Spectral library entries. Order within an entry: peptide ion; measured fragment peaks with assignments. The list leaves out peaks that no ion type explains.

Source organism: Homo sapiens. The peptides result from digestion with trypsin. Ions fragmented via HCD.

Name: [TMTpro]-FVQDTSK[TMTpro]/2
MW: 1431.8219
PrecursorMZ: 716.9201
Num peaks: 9
305.216 88 tag ion
424.290 28 a1
451.321 100 y1
452.286 95 b1
538.354 26 y2
551.352 51 b2
639.401 70 y3
679.414 29 b3
794.438 42 b4
Chance of being right: 0.99

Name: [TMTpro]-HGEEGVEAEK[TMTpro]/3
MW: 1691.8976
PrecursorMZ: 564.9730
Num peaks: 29
187.071 11 internal GE
221.641 15 b1++
250.151 16 b2++
281.680 7 y2-H2O++
298.103 4 internal GEE-H2O
305.215 8 tag ion
314.673 35 b3++
316.114 4 internal GEE
370.189 4 b4-H2O++
379.194 24 b4++
398.700 15 b5-H2O++
407.705 100 b5++
414.279 8 a1
442.274 23 b1
451.321 36 y1
457.238 7 b6++
499.296 10 b2
521.760 6 b7++
562.352 8 y2-H2O
580.362 26 y2
600.342 4 a3
628.337 14 b3
651.400 28 y3
757.380 9 b4
762.431 9 y4-H2O
780.442 21 y4
814.401 27 b5
885.475 4 a6
913.469 5 b6
Chance of being right: 0.99

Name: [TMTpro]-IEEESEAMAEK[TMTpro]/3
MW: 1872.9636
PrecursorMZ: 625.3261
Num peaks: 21
173.092 15 internal EA-CO
175.090 24 internal AM-CO
199.071 51 internal ES-H2O
201.087 15 internal EA
203.084 15 internal AM
217.081 35 internal ES
305.216 18 tag ion
418.300 56 b1
451.321 100 y1
547.341 64 b2
562.357 13 y2-H2O
580.363 86 y2
651.400 92 y3
676.384 74 b3
782.441 23 y4
805.426 74 b4
874.447 63 b5-H2O
892.458 36 b5
1021.501 37 b6
1092.539 33 b7
1093.547 35 b7 iso1
Chance of being right: 0.99

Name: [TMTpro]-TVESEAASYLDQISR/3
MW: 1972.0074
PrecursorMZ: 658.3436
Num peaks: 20
136.075 100 Y immonium
175.119 34 y1
199.071 39 internal ES-H2O
217.081 27 internal ES
244.092 21 internal DQ
305.215 24 tag ion
406.263 37 b1
503.293 57 y4
505.332 59 b2
606.380 26 a3
618.319 59 y5
634.373 87 b3
703.394 58 b4-H2O
721.405 48 b4
731.402 61 y6
850.447 58 b5
894.466 28 y7
981.497 44 y8
982.500 51 y8 iso1
1052.535 24 y9
Chance of being right: 0.99